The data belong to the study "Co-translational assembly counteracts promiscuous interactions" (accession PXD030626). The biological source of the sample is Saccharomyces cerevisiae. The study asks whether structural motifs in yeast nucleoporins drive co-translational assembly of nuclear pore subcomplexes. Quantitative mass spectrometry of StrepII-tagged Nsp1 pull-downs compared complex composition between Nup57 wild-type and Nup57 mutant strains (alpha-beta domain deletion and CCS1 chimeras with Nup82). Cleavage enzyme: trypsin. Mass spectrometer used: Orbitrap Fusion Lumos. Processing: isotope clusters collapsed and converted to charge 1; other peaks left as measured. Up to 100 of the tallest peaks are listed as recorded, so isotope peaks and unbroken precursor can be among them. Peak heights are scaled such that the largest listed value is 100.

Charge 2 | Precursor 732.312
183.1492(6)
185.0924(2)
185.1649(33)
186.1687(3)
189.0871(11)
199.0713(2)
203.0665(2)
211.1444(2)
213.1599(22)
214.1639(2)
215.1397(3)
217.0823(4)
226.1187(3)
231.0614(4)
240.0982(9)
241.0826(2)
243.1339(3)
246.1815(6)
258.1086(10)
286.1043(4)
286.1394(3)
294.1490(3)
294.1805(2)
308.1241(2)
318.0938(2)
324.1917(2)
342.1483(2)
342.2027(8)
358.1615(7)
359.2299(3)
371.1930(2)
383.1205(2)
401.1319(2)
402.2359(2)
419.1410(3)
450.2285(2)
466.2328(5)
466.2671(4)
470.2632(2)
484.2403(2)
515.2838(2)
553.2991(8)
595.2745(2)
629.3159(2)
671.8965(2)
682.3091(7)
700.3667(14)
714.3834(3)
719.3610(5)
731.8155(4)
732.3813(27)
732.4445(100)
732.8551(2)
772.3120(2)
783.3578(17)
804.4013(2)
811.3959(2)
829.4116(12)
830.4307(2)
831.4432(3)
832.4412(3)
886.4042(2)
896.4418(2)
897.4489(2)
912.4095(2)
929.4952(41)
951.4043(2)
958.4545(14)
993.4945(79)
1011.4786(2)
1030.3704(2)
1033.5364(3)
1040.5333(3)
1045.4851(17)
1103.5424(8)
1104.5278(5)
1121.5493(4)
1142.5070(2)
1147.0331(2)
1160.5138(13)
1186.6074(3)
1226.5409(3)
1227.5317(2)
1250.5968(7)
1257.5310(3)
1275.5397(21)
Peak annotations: b2 189.0871; y2 246.1815; b3-H2O 286.1043; int SGY 308.1241; int DDS 318.0938; b4-H2O 401.1319; b4 419.1410; y4 466.2671; y5 553.2991; y6 700.3667; y7-H2O 811.3959; y7 829.4116; y8 958.4545; y9 1045.4851; y10-H2O 1142.5070; y10 1160.5138; y11-H2O 1257.5310; y11 1275.5397
Candidate sequences:
1. STDDSEEFSGYVK, 0.99
Mods: none
Molecular formula: C62H90N14O27
Theoretical neutral mass: 1462.6100 Da
Explained intensity: 21%
Cleavages seen: 9 of 12
Species: Saccharomyces cerevisiae
Precursor neutral mass: 1462.609 Da
Residues the ladder does not order: S1-T2, G10-Y11, V12-K13